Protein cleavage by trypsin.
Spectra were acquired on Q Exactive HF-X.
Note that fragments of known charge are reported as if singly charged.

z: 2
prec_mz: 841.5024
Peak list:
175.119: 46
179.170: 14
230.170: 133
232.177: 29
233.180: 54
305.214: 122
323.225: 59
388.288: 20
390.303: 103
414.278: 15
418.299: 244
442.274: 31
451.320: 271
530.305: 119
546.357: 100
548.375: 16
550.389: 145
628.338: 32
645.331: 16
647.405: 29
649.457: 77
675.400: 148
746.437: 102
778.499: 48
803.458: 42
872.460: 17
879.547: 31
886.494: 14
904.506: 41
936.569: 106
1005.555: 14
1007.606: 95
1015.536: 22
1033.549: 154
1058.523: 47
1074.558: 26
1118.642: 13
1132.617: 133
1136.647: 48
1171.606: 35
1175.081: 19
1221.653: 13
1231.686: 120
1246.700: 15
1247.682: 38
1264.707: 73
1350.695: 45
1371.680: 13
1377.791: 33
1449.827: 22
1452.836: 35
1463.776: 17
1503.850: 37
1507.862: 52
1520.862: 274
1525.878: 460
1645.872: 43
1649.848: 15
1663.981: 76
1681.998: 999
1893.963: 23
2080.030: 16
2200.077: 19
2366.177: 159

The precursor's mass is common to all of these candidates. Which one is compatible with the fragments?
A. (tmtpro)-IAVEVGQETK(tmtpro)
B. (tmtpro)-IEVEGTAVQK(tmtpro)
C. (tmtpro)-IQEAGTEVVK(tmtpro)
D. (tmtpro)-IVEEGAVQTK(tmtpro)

The answer is C, (tmtpro)-IQEAGTEVVK(tmtpro). Matches among the b and y ions: 4 for A, 4 for B, 18 for C and 4 for D.

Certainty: very strong
Peak annotations:
- whole tag, 305.214
- a1+, 390.303
- b1+, 418.299
- y1+, 451.320
- b2+, 546.357
- y2+, 550.389
- a3+, 647.405
- y3+, 649.457
- b3+, 675.400
- b4+, 746.437
- y4+, 778.499
- b5+, 803.458
- y5+, 879.547
- b6-H2O+, 886.494
- b6+, 904.506
- y6+, 936.569
- a7+, 1005.555
- y7+, 1007.606
- b7-H2O+, 1015.536
- b7+, 1033.549
- y8-H2O+, 1118.642
- b8+, 1132.617
- y8+, 1136.647
- b9+, 1231.686
- y9-H2O+, 1246.700
- y9-NH3+, 1247.682
- y9+, 1264.707
- p+, 1681.998